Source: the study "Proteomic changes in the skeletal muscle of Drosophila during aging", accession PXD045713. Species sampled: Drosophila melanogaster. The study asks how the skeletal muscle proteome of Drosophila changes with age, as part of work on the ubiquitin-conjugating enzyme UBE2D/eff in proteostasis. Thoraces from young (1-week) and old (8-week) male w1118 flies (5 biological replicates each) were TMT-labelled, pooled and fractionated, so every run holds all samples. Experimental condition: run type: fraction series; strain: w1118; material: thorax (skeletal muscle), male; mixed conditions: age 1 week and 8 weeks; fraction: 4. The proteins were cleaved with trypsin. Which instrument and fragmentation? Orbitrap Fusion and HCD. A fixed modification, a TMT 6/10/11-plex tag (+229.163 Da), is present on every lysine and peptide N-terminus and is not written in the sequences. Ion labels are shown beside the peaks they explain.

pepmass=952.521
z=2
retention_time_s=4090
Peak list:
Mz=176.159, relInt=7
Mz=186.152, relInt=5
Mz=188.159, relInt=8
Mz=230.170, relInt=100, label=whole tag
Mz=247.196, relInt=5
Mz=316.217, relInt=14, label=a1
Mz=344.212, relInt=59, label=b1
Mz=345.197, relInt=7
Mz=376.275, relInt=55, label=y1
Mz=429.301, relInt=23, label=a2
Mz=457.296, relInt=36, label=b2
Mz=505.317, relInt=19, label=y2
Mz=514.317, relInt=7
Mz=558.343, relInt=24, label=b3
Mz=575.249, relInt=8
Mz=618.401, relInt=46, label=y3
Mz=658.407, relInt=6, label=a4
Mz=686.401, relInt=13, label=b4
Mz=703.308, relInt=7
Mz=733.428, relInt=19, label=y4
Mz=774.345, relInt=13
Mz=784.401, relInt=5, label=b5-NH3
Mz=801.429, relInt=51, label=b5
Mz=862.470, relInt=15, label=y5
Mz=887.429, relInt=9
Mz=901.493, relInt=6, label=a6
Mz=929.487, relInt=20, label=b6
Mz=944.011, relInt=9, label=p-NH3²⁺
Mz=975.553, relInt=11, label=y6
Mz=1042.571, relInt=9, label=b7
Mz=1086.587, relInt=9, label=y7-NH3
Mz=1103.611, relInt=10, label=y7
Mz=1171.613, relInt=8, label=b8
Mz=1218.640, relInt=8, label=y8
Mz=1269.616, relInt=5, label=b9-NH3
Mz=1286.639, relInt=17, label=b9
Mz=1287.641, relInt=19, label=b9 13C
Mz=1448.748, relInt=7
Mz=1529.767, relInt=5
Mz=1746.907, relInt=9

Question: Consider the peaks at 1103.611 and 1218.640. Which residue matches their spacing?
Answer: The gap equals 115.029 and corresponds to aspartate (D), which has a residue mass of 115.027.

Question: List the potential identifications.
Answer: {"NLTQDQLEDLEK": "high, 99%"}

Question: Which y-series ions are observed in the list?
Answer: y1, y2, y3, y4, y5, y6, y7 and y8.

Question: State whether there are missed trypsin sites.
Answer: The peptide contains none.